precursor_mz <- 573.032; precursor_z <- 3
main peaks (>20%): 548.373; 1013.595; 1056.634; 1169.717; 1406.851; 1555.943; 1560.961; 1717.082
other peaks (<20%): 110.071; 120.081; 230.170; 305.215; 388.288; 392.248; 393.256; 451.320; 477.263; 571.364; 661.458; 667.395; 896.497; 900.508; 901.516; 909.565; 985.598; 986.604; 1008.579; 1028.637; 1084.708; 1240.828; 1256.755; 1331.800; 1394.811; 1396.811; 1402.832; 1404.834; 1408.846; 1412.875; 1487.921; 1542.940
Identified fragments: 120.08 is Imm-F, 305.22 is whole tag, 451.32 is y1, 477.26 is b2, 548.37 is y2, 661.46 is y3, 909.57 is b3, 1028.64 is a4, 1056.63 is b4, 1169.72 is b5, 1240.83 is y5, 1717.08 is parent
Sequence: (+304.21)-GDK(+304.21)FIPK(+304.21) - 99%
Chemical formula: C62[13C]21H136N12[15N]6O19; Calculated monoisotopic mass: 1716.0756 Da; Share of listed intensity explained: 38%; Bond coverage: 5 of 6; From protein: Kinesin heavy chain isoform 5C (Kif5c, P56536); Location: 26-32; Organism: Rattus norvegicus; Observed mass: 1716.074 Da; Residues whose order the peaks leave open: G1-D2

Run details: The sample originates from Rattus norvegicus. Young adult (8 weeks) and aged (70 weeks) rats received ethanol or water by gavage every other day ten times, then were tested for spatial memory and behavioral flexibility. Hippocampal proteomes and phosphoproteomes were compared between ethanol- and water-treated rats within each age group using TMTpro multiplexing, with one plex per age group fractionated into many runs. Sample details: material: hippocampus; time: young adult (8 weeks old at start); tmt mix: ethanol gavage and water gavage rats; fraction: 14. Peptides were generated by digestion with trypsin. The experiment used Q Exactive HF as its mass spectrometer.